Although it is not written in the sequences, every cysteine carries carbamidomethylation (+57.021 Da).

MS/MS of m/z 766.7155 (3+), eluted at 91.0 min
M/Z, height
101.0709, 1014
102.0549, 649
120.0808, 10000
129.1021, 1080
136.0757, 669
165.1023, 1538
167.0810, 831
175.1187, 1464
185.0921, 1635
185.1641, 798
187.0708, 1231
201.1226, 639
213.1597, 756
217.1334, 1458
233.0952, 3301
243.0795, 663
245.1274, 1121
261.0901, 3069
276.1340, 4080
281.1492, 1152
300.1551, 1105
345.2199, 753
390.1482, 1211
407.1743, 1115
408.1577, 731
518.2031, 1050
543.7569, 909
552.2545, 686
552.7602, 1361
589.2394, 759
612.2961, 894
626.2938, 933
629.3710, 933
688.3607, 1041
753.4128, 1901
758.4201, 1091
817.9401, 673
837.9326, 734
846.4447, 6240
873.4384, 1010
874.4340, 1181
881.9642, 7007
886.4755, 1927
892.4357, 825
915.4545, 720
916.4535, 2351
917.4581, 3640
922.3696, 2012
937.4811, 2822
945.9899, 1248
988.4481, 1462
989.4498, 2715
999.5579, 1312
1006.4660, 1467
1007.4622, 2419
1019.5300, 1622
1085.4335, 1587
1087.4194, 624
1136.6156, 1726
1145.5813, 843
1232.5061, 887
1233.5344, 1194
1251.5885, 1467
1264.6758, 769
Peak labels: 175.1187 y1, 345.2199 y3, 629.3710 y6, 758.4201 y7, 886.4755 y8, 999.5579 y9, 1136.6156 y10, 1264.6758 y11, 753.4128 y13^2+, 817.9401 y14^2+, 846.4447 y15^2+, 881.9642 y16^2+, 945.9899 y17^2+, 1019.5300 y18^2+, 261.0901 b2, 408.1577 b3, 688.3607 y12-NH3^2+, 837.9326 y15-NH3^2+, 937.4811 y17-NH3^2+, 243.0795 b2-H2O, 390.1482 b3-H2O, 518.2031 b4-H2O, 589.2394 b5-H2O, 102.0549 a1, 233.0952 a2, 187.0708 internal GE, 276.1340 internal FQ, 300.1551 internal GEL, 407.1743 internal MFQ, 101.0709 imm(Q), 120.0808 imm(F)
Rank 1: EMFQAGELQQHLQENGIAVR, 99%
Modified residues: none; Calculated mass: 2297.1223 Da; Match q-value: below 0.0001; Measured neutral mass: 2297.125 Da; Order not fixed by the main ion series: E1-M2, L8-Q9, N15-I17, A18-V19

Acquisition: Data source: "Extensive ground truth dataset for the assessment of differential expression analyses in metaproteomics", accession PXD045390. Protein cleavage by trypsin. The instrument in this experiment was Orbitrap Exploris 480; ions were fragmented by HCD.